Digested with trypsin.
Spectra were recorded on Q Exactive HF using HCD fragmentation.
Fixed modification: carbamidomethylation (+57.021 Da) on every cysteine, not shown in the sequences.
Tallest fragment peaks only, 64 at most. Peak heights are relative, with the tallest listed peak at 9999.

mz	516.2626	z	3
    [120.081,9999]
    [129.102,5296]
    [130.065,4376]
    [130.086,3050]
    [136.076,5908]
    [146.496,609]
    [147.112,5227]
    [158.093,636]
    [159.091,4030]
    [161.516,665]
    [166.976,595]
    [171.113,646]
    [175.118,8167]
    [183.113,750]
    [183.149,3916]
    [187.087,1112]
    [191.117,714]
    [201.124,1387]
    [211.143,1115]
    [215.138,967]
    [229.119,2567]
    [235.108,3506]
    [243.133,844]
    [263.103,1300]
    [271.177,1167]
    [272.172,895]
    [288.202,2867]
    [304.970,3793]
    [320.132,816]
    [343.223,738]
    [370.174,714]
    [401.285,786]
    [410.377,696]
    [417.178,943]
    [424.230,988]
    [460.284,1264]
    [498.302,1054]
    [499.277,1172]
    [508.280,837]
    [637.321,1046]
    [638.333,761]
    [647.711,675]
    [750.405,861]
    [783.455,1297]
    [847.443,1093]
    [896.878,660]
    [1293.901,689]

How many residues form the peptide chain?
A total of 13 residues.

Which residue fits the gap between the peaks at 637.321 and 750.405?
They sit 113.084 apart, and that matches leucine or isoleucine (L/I) (residue mass 113.084).

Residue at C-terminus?
K (lysine).

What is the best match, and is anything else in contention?
1. LDEGWVPLETM[+15.9949]IK: 99%

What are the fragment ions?
y1-18 at 129.102, y1-17 at 130.086, y1 at 147.112, immonium W at 159.091, a2 at 201.124, b2 at 229.119, y7^2+ at 424.230, y4 at 508.280, y5 at 637.321, y6 at 750.405, y7-64 at 783.455, y7 at 847.443